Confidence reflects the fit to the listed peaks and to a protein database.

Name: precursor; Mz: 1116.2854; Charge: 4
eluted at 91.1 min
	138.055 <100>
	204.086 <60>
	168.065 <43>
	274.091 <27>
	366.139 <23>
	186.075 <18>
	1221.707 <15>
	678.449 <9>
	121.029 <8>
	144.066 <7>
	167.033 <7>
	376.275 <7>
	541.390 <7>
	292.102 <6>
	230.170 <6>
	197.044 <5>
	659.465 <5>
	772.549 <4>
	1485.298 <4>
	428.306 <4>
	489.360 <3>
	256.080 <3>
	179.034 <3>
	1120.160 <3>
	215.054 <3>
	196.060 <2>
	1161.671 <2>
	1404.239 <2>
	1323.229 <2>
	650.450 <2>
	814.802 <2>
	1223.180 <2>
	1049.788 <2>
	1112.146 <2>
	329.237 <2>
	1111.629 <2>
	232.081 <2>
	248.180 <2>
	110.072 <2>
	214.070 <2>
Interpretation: [+229.1629]-VVLHPNYSNVDIGLIK[+229.1629], glycosylated (about 2223 Da of glycan, composition uncertain)
How sure: good, 90%
Next best: nothing close
Measured neutral mass: 4461.112 Da
Annotation:
m/z 376.275: y1 +K[+229.1629]
m/z 489.360: y2 +I
m/z 659.465: y4 +GL
m/z 772.549: y5 +I
m/z 329.237: b1 +[+229.1629]-V
m/z 428.306: b2 +V
m/z 541.390: b3 +L
m/z 678.449: b4 +H
m/z 650.450: a4
m/z 138.055: ox HexNAc fragment
m/z 144.066: ox HexNAc fragment
m/z 168.065: ox HexNAc-2H2O
m/z 186.075: ox HexNAc-H2O
m/z 204.086: ox HexNAc
m/z 366.139: ox HexHexNAc
m/z 814.802: Y1+++
m/z 1120.160: Y0++
m/z 1221.707: Y1++
m/z 1485.298: Y4++
m/z 110.072: imm. H
m/z 230.170: tag ion

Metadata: The biological source of the sample is Felis catus. Sample details: material: serum. The proteins had been digested by trypsin. Recorded on Q Exactive.